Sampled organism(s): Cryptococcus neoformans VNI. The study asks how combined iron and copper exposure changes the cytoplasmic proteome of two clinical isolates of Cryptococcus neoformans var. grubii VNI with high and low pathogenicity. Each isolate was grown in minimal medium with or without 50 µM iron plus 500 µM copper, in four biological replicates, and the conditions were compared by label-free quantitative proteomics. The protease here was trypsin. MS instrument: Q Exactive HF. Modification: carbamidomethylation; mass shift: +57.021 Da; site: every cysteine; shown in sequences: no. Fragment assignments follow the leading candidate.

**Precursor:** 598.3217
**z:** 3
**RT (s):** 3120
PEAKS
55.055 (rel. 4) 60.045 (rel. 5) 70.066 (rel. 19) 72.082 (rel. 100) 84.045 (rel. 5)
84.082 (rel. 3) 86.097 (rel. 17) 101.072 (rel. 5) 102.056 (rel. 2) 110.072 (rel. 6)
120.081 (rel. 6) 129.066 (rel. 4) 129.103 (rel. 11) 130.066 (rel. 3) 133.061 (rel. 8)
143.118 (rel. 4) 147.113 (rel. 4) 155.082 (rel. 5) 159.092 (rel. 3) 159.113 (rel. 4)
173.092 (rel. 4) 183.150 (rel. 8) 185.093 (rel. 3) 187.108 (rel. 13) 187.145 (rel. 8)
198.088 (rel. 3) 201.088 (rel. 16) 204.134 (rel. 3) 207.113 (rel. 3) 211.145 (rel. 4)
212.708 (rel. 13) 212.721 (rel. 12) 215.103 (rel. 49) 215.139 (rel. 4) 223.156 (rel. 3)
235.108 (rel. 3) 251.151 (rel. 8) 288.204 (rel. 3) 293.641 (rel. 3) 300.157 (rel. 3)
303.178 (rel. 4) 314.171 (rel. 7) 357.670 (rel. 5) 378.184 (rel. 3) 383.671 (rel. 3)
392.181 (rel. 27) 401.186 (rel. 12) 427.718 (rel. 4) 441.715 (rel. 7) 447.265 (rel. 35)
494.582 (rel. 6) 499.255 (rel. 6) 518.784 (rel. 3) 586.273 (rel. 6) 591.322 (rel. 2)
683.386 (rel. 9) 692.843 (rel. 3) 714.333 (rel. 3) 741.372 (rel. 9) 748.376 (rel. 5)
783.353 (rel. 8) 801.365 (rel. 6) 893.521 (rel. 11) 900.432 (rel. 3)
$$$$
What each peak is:
ion	m/z
y1 +K	147.113
y6	683.386
y8 +PI	893.521
y8++	447.265
b5	586.273
b5++	293.641
b6 +Q	714.333
b6++	357.670
b7 +S	801.365
b7++	401.186
b8 +V	900.432
y1-H2O	129.103
b7-H2O	783.353
b7-H2O++	392.181
b8-H2O++	441.715
internal SV-CO	159.113
internal PI-CO	183.150
internal SV	187.108
internal PI	211.145
internal HL-CO	223.156
internal HL	251.151
imm S	60.045
imm P	70.066
imm V	72.082
imm E-H2O	84.045
imm K-NH3	84.082
imm L/I	86.097
imm Q	101.072
imm E	102.056
imm H	110.072
imm W	159.092
Top hit: REGGWQSVPIGQTHLK
ID confidence: probable, 90%
Mods: none; Calculated monoisotopic mass: 1791.9380 Da; Precursor mass error: +2.9 ppm; Bond coverage: 6 of 15; Species: Cryptococcus neoformans; Observed mass: 1791.943 Da; Stretches of unproven order: R1-W5, P9-I10, G11-L15